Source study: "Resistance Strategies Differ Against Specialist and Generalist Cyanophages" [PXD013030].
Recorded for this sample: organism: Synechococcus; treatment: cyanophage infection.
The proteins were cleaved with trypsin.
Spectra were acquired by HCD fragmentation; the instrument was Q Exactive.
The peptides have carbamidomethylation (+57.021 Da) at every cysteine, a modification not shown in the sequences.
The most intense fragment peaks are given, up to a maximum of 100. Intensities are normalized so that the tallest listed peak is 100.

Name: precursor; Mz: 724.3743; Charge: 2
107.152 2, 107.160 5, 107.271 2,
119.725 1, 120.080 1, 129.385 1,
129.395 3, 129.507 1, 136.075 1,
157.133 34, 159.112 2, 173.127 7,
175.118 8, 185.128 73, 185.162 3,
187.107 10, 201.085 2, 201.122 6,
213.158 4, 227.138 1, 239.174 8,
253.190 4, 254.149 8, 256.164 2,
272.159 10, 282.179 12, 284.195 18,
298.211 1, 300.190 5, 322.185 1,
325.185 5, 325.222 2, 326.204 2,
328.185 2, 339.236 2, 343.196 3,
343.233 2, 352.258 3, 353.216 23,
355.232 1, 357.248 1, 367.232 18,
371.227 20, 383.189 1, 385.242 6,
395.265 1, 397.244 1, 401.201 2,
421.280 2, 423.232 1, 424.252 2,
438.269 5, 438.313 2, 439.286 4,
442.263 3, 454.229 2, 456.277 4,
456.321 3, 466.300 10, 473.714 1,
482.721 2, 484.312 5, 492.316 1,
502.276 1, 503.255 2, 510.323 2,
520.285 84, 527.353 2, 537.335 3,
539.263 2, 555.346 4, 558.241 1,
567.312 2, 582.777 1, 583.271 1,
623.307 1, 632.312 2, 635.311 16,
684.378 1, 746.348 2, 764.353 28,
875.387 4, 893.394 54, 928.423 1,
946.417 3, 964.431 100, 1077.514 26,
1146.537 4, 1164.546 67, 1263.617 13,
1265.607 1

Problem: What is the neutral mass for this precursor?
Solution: (m/z − 1.00728) × 2 = 1446.734 Da.

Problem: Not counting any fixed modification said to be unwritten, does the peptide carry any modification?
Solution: The answer is no.

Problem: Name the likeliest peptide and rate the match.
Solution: ALVSLAEEDPTFR [almost certain, 99%]

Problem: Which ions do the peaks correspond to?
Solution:
- 120.080: F immonium
- 157.133: a2
- 159.112: int. VS-28
- 173.127: int. SL-28
- 175.118: y1
- 185.128: b2
- 185.162: int. LV-28
- 187.107: int. VS
- 201.085: int. AE
- 201.122: int. SL
- 213.158: int. LV
- 254.149: int. SLA-18
- 272.159: int. SLA
- 282.179: int. LVS-18
- 284.195: b3
- 300.190: int. LVS
- 322.185: y2
- 343.233: a4
- 353.216: b4-18
- 371.227: b4
- 401.201: int. SLAE
- 423.232: y3
- 466.300: b5-18
- 473.714: y8-18^2
- 482.721: y8^2
- 484.312: b5
- 502.276: y4-18
- 503.255: y4-17
- 520.285: y4
- 527.353: a6
- 537.335: b6-18
- 539.263: y9^2
- 555.346: b6
- 582.777: y10^2
- 623.307: y11-18^2
- 632.312: y11^2
- 635.311: y5
- 746.348: y6-18
- 764.353: y6
- 875.387: y7-18
- 893.394: y7
- 946.417: y8-18
- 964.431: y8
- 1077.514: y9
- 1146.537: y10-18
- 1164.546: y10
- 1263.617: y11

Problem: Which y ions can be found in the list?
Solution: y1, y2, y3, y4, y5, y6, y7, y8, y9, y10 and y11.

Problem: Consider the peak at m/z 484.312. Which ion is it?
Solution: The signal at m/z 484.312 corresponds to b5, namely the first 5 residues (ALVSL), charge 1+.